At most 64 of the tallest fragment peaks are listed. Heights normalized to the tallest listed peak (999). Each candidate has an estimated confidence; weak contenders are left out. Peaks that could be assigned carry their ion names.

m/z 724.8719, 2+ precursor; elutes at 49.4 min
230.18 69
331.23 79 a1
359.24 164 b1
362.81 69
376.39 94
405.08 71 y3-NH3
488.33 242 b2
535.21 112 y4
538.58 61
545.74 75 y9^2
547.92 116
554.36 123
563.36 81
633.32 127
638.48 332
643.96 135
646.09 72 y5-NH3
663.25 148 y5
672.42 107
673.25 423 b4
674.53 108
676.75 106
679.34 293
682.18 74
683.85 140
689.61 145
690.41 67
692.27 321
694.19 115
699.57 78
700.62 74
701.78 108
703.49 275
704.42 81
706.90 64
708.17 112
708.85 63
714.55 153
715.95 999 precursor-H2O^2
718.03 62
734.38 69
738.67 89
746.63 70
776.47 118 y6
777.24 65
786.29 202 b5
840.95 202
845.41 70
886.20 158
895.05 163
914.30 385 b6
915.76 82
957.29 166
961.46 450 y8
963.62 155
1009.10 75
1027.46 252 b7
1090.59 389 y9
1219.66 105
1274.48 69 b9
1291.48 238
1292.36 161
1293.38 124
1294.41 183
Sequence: [TMT6plex]-EEGQLQLC[Carbamidomethyl]SR
Confidence: very strong, 99%
Competing matches: n/a
Formula: C56[13C]4H102N17[15N]O21S; Backbone bonds with an ion: 7 of 9; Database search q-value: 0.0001; From protein: Glutamate receptor ionotropic, NMDA 1 (Grin1, P35438)

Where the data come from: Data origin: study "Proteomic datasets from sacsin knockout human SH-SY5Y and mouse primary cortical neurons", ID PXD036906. The analysed material came from Mus musculus. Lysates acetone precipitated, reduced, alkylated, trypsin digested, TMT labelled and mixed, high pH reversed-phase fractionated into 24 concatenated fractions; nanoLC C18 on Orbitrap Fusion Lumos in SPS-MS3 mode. Enzyme used for proteolysis: trypsin. The spectra were recorded with CID fragmentation. Fragment tolerance: 0.5 m/z.